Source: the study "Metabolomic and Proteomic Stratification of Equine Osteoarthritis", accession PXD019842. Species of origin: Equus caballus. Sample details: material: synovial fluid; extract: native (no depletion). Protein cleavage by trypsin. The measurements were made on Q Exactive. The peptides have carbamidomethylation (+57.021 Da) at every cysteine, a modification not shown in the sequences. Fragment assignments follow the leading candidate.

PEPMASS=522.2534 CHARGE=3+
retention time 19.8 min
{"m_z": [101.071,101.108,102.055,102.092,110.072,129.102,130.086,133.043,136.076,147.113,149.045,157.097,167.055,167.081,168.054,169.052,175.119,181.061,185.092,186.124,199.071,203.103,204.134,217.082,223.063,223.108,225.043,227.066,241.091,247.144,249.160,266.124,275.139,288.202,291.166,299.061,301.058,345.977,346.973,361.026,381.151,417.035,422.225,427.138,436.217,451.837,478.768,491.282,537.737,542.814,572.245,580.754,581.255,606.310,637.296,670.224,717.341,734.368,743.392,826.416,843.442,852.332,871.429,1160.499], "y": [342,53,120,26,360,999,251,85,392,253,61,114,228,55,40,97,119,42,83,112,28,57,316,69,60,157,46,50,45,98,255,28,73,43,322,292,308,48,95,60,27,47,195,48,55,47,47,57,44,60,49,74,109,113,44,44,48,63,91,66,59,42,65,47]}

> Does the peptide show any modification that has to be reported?
No modification to report.

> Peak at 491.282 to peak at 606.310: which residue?
Gap of 115.028 observed, consistent with residue mass 115.027 for aspartate (D).

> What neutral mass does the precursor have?
1563.738 Da, found by subtracting 1.00728 from the m/z and multiplying the difference by 3.

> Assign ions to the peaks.
101.071,Q immonium
101.108,a1
102.055,E immonium
110.072,H immonium
129.102,y1-H2O
130.086,y1-NH3
133.043,C(cam) immonium
136.076,Y immonium
147.113,y1
186.124,y2-H2O
204.134,y2
275.139,b2-NH3
291.166,y3
381.151,internal HQD
427.138,internal CEH
436.217,y8²⁺
491.282,y5
537.737,b8²⁺
572.245,b9-H2O²⁺
580.754,y10²⁺
581.255,b9²⁺
606.310,y6
637.296,y11²⁺
717.341,y7-NH3
734.368,y7
871.429,y8
1160.499,y10

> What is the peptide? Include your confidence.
{"KYICEHQDSISGK": "99%"}

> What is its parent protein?
Albumin (ALB, P35747), residues 285 to 297.

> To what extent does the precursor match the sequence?
The computed m/z is 522.2523; the error is therefore +2.1 ppm.